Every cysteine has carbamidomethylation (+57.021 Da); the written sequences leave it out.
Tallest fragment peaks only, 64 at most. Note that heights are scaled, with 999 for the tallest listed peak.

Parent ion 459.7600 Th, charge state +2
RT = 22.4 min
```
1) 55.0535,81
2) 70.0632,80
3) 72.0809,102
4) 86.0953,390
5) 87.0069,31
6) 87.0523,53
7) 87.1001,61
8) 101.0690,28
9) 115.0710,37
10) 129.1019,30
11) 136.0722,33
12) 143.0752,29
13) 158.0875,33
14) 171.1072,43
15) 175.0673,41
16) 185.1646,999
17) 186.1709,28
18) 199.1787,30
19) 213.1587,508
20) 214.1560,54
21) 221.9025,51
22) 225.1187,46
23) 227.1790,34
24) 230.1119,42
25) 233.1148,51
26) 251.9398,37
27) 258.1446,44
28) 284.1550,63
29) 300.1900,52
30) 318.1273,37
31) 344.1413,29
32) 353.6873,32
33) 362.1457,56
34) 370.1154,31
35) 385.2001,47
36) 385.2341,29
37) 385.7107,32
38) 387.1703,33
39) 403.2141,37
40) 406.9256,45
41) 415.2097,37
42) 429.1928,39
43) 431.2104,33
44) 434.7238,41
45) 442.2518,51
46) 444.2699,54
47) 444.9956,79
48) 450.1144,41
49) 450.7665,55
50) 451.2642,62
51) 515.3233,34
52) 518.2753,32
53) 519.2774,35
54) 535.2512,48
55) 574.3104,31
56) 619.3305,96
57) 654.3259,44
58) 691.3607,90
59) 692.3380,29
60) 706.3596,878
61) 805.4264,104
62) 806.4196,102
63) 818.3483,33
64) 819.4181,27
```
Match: LVSTLEEK
Reliability: probable, 85%
Lower-ranked matches: something unlisted, unlikely, 15%
PTMs: none; Molecular formula: C40H71N9O15; Calculated monoisotopic mass: 917.5070 Da; Explained intensity: 61%; Cleavages seen: 4 of 7; From protein: CDK5RAP3-like protein (L484_028045, W9S802); Residues: 532-539
Peak labels:
imm V	72.0809
imm L/I	86.0953
imm L/I isotope	87.1001
y1-H2O	129.1019
a2	185.1646
b2	213.1587
y2-H2O	258.1446
b3	300.1900
y6++	353.6873
y7++	403.2141
internal STLE	431.2104
y4	518.2753
y5	619.3305
y6	706.3596
y7	805.4264

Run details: The sample material stems from Morus alba. Lyophilized cells washed, phenol protein extraction, methanol/ammonium acetate precipitation, trypsin digestion, C18 cleanup; Agilent 1290 UHPLC with AdvanceBio Peptide mapping column, 3-40% ACN gradient, 6550 iFunnel Q-TOF, Auto MS/MS top 20, label-free. Experimental condition: material: suspension culture cells; extract: total protein, phenol extraction, tryptic digest. Digestion enzyme: trypsin. Tandem mass spectra were obtained on 6550 iFunnel Q-TOF LC/MS by means of CID fragmentation.